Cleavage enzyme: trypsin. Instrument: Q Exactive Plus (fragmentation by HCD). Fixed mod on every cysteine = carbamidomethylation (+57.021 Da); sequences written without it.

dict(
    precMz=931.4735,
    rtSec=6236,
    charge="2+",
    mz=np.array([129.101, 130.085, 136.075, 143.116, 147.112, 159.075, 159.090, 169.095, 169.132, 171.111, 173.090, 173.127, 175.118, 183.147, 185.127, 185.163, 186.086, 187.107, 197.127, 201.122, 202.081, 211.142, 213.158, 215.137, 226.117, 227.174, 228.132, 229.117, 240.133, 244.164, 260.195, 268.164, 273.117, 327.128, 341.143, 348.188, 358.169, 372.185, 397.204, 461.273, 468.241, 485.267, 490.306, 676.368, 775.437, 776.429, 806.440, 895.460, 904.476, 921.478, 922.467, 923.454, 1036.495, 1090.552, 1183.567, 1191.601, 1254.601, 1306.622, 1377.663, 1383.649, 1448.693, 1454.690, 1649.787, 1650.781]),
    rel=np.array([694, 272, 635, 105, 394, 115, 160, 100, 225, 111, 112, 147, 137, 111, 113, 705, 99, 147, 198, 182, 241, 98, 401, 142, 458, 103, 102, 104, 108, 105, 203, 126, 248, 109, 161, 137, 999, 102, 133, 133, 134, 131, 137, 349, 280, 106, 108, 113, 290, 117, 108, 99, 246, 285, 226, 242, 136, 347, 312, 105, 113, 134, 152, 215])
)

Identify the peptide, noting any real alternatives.
IVSNAADTWEVGEMVIK
How sure: high

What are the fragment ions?
y1-H2O: 129.101
y1-NH3: 130.085
y1: 147.112
immonium W: 159.090
a2: 185.163
b2: 213.158
y2: 260.195
internal-SNA: 273.117
internal-VSNA: 372.185
b4-NH3: 397.204
b5-NH3: 468.241
b5: 485.267
y4: 490.306
y6: 676.368
y7: 775.437
y8: 904.476
p-H2O(2+): 922.467
y9: 1090.552
y10: 1191.601
y11: 1306.622
y12: 1377.663
y13: 1448.693
y15: 1649.787
y15 13C: 1650.781